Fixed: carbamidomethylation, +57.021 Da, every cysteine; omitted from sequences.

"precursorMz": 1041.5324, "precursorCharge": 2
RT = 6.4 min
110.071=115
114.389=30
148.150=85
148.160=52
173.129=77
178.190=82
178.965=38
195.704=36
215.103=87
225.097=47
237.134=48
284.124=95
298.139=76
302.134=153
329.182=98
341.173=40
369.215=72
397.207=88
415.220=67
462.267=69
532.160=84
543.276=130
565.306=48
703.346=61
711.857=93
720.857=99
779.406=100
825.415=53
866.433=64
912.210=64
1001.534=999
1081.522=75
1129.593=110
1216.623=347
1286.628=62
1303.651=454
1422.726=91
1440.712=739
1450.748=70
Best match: VDSIQVHSSQPSGQAVTVSR [confident, 99%]
Mods: none; Molecular formula: C86H144N28O32; Theoretical neutral mass: 2081.0501 Da; Intensity explained: 82%; Cleavages seen: 10 of 19; Order taken from the database: V1-D2, P11-V16, T17-R20
Peak annotations: 462.267 [y4]; 1001.534 [y10]; 1129.593 [y11]; 565.306 [y11 2+]; 1216.623 [y12]; 1303.651 [y13]; 1440.712 [y14]; 720.857 [y14 2+]; 215.103 [b2]; 302.134 [b3]; 415.220 [b4]; 543.276 [b5]; 779.406 [b7]; 866.433 [b8]; 1081.522 [b10]; 1286.628 [y13-NH3]; 711.857 [y14-H2O 2+]; 825.415 [y16-H2O 2+]; 284.124 [b3-H2O]; 397.207 [b4-H2O]; 225.097 [int HS]; 237.134 [int VH]; 329.182 [int SIQ]; 110.071 [immonium H]

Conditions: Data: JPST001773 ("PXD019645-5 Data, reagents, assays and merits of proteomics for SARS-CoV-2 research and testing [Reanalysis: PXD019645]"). Deep-scale proteomes of cell line models used in SARS-CoV-2 research (Calu-3, Caco-2, ACE2-transfected A549, Vero E6) and proteome changes upon viral infection of Vero E6 cells, reanalysed here. Protein cleavage by trypsin. Note that the instrument was Orbitrap Fusion Lumos.